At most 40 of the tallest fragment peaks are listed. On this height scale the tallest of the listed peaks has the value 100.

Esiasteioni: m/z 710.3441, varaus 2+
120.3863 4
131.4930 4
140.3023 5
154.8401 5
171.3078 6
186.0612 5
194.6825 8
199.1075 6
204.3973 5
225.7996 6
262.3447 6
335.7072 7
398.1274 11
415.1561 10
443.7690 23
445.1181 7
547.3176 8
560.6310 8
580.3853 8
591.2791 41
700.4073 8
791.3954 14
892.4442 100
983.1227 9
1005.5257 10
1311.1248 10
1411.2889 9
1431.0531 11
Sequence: ANNDITSITSNGGR [90%]
Modified residues: none; Matched intensity: 52%
Ions assigned:
591.28  y6
791.40  y8 +SI
892.44  y9 +T
1005.53  y10 +I
415.16  b4
398.13  b4-17

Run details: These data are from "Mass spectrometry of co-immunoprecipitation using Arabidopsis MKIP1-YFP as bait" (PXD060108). This one is from Arabidopsis thaliana. The protease used was trypsin. Acquired on Q Exactive. Processing: isotope clusters collapsed and converted to charge 1; other peaks left as measured.